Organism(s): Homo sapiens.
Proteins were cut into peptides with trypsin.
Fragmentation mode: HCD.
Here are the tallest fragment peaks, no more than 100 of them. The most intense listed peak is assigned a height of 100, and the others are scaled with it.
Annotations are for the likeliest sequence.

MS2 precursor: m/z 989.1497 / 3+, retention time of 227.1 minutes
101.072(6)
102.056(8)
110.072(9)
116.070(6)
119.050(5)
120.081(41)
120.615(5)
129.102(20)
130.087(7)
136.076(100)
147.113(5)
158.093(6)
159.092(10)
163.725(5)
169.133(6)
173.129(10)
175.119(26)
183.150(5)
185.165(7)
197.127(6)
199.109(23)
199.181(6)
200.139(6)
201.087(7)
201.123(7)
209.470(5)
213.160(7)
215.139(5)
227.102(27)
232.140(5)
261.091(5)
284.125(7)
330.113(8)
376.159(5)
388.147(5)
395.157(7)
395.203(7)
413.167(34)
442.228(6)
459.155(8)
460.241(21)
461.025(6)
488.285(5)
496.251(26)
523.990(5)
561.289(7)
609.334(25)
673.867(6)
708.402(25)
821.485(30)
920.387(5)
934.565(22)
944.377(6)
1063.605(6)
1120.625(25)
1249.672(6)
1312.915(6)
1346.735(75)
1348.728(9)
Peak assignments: {"immonium E": 102.06, "immonium F": 120.08, "immonium Y": 136.08, "y(1)-NH3": 158.09, "a(2)": 173.13, "y(1)": 175.12, "internal LV-CO": 185.17, "internal IT-H2O": 197.13, "internal PE-CO": 199.11, "b(2)": 201.12, "internal LV": 213.16, "internal IT": 215.14, "internal PE": 227.10, "y(2)": 232.14, "internal ME": 261.09, "internal PEG": 284.13, "internal NFN": 376.16, "y(3)": 395.20, "internal PEGE": 413.17, "y(4)": 496.25, "y(5)": 609.33, "y(12)++": 673.87, "y(6)": 708.40, "y(7)": 821.49, "y(8)": 934.57, "y(9)": 1063.61, "y(10)": 1120.63, "y(11)": 1249.67, "y(12)": 1346.74}
Proposed sequence: SLNFNM(ox)SVSSMEYIPEGEILVITYGR
Probability: 55%
Competing matches: SLNFNMSVSSM(ox)EYIPEGEILVITYGR, probability 45%
These differ only in where the modification sits.
Source protein: Serine-threonine kinase receptor-associated protein (STRAP, Q9Y3F4)
Residues: 179-204
Protein's organism: Homo sapiens
Observed mass: 2964.427 Da